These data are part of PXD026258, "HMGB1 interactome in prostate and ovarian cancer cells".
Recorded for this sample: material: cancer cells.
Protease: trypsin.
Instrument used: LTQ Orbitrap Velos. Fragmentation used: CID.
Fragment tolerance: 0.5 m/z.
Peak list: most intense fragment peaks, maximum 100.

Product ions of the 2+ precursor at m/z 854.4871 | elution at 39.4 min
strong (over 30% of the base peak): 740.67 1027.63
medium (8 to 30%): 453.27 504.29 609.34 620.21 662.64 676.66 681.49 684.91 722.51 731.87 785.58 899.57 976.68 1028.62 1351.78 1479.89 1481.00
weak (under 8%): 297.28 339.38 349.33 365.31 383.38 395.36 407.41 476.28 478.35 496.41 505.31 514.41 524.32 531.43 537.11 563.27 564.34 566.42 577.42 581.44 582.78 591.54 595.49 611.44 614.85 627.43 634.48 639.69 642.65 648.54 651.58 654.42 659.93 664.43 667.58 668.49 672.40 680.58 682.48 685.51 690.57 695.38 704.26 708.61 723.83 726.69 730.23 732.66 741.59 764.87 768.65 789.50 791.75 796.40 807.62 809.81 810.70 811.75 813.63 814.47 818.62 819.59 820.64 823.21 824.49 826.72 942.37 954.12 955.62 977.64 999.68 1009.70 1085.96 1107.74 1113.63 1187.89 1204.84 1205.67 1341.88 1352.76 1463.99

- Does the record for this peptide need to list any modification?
  None.

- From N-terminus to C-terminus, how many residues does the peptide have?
  Its length is 16 residues.

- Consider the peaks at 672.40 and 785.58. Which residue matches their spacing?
  Measured gap 113.18 versus residue mass 113.08: a match to leucine or isoleucine (L/I).

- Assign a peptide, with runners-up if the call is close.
  RPLHPALNQPGGLQPL [0.99]

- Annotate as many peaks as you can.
  349.33 → b3-H2O
453.27 → y4-NH3
476.28 → a4
504.29 → b4
505.31 → b4 13C
566.42 → y6-H2O
620.21 → b12^2
654.42 → b6-H2O
664.43 → y7-NH3
672.40 → b6
676.66 → b13^2
681.49 → y7
682.48 → y7 13C
740.67 → b14^2
785.58 → b7
899.57 → b8
999.68 → a9
1009.70 → b9-H2O
1027.63 → b9
1028.62 → b9 13C
1351.78 → b13
1352.76 → b13 13C
1479.89 → b14
1481.00 → b14 13C

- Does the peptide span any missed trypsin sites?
  Zero.

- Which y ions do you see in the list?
  y7.

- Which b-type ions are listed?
  b4, b6, b7, b8, b9, b12, b13 and b14.

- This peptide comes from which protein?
  Ras GTPase-activating protein nGAP (RASAL2, Q9UJF2), residues 764 to 779.